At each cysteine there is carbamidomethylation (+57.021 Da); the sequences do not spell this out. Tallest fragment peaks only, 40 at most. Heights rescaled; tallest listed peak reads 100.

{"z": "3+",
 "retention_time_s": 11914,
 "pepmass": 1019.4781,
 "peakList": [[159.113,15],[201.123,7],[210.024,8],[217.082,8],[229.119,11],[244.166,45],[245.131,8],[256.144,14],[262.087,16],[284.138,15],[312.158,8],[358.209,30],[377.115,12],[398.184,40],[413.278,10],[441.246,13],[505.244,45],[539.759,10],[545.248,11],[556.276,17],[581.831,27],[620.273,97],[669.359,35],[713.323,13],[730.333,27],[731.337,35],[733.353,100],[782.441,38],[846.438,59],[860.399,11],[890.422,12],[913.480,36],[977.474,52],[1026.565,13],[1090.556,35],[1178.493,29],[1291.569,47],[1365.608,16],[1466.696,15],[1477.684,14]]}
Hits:
#1 SVPWNFGQFEDGILDTCLMLLDM[+15.9949]NPK (0.90)
Modified residues: oxidation on M23 | Explained intensity: 82% | Backbone bonds with an ion: 11 of 25 | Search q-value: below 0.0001 | Measured neutral mass: 3055.412 Da | Order not fixed by the main ion series: S1-F6, G7-I13, D15-C17, P25-K26
What each peak is: 159.113 = a2 | 201.123 = internal LD-CO | 217.082 = internal DT | 229.119 = internal LD | 244.166 = y2 | 245.131 = internal LM | 256.144 = internal PW-CO | 262.087 = internal TC | 284.138 = internal PW | 358.209 = y3 | 377.115 = internal DTC | 398.184 = internal PWN | 441.246 = y4-CH4SO | 505.244 = y4 | 545.248 = internal PWNF | 556.276 = y5-CH4SO | 620.273 = y5 | 669.359 = y6-CH4SO | 730.333 = internal PWNFGQ | 731.337 = b6 | 733.353 = y6 | 782.441 = y7-CH4SO | 846.438 = y7 | 913.480 = y8-CH4SO | 977.474 = y8 | 1026.565 = y9-CH4SO | 1090.556 = y9 | 1466.696 = y12 | 1477.684 = b13

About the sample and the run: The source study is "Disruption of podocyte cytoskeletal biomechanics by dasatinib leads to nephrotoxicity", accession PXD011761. Origin (species): Mus musculus. Experimental condition: strain: conditionally immortalized mouse podocyte line; material: differentiated podocytes (cultured cells); treatment: dasatinib; dose: 2 µM; time: 1 h treatment; extract: phosphotyrosine immunoprecipitation, in-gel trypsin digest. Proteins were subjected to digestion with trypsin. The experiment used Q Exactive as its mass spectrometer.